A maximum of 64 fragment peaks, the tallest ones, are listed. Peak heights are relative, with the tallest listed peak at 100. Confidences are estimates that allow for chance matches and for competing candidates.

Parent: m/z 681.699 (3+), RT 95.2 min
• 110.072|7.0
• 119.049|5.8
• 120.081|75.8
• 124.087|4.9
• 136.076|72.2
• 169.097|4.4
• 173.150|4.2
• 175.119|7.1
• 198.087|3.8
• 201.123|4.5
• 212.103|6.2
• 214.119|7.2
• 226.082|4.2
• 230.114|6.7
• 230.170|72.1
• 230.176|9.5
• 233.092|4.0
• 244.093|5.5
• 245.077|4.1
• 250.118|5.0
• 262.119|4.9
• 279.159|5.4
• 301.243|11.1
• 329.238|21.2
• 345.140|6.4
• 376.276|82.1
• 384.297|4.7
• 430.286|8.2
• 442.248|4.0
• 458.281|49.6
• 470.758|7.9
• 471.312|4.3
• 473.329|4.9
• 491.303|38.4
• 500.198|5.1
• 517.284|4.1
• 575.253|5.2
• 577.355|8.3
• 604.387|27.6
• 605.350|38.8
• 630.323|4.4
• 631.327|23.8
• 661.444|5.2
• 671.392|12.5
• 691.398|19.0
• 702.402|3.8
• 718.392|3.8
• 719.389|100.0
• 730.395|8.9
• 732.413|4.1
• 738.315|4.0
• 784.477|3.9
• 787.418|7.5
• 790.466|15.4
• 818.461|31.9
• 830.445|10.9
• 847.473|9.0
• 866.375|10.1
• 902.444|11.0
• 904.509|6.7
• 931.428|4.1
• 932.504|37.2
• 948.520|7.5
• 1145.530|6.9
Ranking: {"[+229.1629]-VEFNVNYTQDLDK[+229.1629]": "99%"}
Formula: C86[13C]8H145N19[15N]2O29
Calculated mass: 2042.0726 Da
Protein: NIF3-like protein 1 (NIF3L1, Q9GZT8)
Interpreted peaks:
376.276 y1 +K[+229.1629]
491.303 y2 +D
604.387 y3 +L
847.473 y5 +QD
948.520 y6 +T
329.238 b1 +[+229.1629]-V
458.281 b2 +E
605.350 b3 +F
719.389 b4 +N
818.461 b5 +V
932.504 b6 +N
830.445 y5-NH3
301.243 a1
430.286 a2
577.355 a3
691.398 a4
790.466 a5
904.509 a6
212.103 int(TQ-H2O)
214.119 int(NV)
230.114 int(TQ)
244.093 int(QD)
262.119 int(FN)
345.140 int(TQD)
120.081 Imm-F
136.076 Imm-Y
230.170 intact tag

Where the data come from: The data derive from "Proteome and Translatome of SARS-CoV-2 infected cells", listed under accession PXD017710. The sample under study is from Homo sapiens. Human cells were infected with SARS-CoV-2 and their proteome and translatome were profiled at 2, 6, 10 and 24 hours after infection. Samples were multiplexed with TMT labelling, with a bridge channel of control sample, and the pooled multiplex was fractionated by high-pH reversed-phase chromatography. Experimental condition: run type: fraction series; material: cells; fraction: 3. Cleaved with trypsin. The spectra come from Q Exactive HF, and fragmentation was by HCD.